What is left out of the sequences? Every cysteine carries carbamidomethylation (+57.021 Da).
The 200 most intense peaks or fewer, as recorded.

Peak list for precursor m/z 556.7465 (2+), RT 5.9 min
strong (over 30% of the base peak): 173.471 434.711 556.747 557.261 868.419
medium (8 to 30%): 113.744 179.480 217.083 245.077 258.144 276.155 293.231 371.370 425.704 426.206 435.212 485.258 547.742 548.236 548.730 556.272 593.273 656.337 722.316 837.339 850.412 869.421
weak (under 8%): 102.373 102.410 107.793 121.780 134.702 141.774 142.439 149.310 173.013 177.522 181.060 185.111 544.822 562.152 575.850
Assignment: DEPDHKDEK
Confidence in the match: 95%
Other possibilities: nothing close
Formula: C45H69N13O20
Share of listed intensity explained: 60%
Bond coverage: 4 of 8
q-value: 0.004
Source protein: Carboxypeptidase (cpy1, B6JZ44)
Neutral mass: 1111.478 Da
Residues whose order the peaks leave open: D1-E2, P3-D4, H5-K6, E8-K9
Fragment assignments: 434.711 is y7++, 556.747 is parent++, 868.419 is y7, 837.339 is b7, 869.421 is y7 isotope, 547.742 is parent-H2O++, 435.212 is y7++ isotope, 656.337 is y5, 548.236 is parent-NH3++, 276.155 is y2, 425.704 is y7-H2O++, 217.083 is a2, 593.273 is internal PDHKD, 245.077 is b2, 258.144 is y2-H2O, 426.206 is y7-H2O++ isotope, 722.316 is b6, 850.412 is y7-H2O

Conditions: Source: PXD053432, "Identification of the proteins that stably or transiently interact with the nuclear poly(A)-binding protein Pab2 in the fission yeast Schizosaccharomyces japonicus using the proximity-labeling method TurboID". The sample is from Schizosaccharomyces japonicus. Sample conditions: material: vegetative cells; genotype: parental strain (untagged); treatment: no bait (parental control); extract: streptavidin enrichment of biotinylated proteins. The proteins underwent trypsin digestion. Spectra were acquired by HCD fragmentation; the instrument was Orbitrap Fusion.